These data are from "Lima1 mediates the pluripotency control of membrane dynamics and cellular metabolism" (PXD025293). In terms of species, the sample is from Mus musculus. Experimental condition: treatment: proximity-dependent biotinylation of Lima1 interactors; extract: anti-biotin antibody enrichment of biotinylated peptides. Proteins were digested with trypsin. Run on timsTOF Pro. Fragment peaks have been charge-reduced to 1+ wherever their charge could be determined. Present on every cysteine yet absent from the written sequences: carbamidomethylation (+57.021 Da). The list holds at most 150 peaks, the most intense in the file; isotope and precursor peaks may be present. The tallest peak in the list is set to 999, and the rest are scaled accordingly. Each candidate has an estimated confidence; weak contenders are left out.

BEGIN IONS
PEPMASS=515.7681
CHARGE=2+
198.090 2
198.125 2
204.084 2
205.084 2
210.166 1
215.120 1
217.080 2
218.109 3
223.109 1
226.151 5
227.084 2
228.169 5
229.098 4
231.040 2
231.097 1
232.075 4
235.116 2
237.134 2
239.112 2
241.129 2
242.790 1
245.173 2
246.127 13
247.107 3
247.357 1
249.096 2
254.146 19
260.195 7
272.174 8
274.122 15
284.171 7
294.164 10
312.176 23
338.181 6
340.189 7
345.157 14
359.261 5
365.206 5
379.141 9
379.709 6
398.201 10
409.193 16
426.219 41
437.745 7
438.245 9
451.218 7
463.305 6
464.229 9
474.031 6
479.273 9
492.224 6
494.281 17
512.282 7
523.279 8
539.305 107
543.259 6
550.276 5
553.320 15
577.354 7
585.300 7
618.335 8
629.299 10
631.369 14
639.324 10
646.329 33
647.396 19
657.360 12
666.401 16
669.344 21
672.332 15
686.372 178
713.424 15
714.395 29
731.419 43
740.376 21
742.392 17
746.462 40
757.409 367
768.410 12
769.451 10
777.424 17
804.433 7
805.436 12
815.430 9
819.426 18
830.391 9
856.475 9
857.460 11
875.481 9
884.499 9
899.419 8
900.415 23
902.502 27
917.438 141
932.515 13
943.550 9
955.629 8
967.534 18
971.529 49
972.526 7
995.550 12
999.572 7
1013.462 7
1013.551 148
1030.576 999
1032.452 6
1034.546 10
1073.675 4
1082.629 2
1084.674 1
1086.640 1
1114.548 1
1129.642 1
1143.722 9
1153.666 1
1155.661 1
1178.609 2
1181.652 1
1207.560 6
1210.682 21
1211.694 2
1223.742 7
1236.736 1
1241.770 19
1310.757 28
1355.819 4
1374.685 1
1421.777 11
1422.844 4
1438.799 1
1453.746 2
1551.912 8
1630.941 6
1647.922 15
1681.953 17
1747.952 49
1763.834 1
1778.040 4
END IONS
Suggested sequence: LCAFLNHR
Conf.: confident
Monoisotopic mass: 1029.5178 Da; Error: +3.7 ppm; Intensity explained: 31%; Bonds covered: 6 of 7; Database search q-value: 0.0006; Source protein: Mitochondrial import receptor subunit TOM40 homolog (Tomm40, Q9QYA2); Location: 341-348; Specificity: one end was not made by the enzyme; Order not shown by the fragments: H7-R8
Fragment ions:
ion	m/z
a(2)	246.127
b(2)	274.122
y(2)-H2O	294.164
y(2)	312.176
b(3)	345.157
internal CAF	379.141
y(3)-NH3	409.193
y(3)	426.219
a(4)	464.229
b(4)	492.224
y(4)	539.305
y(5)-NH3	669.344
y(5)	686.372
y(6)-NH3	740.376
y(6)	757.409
y(7)-NH3	900.415
y(7)	917.438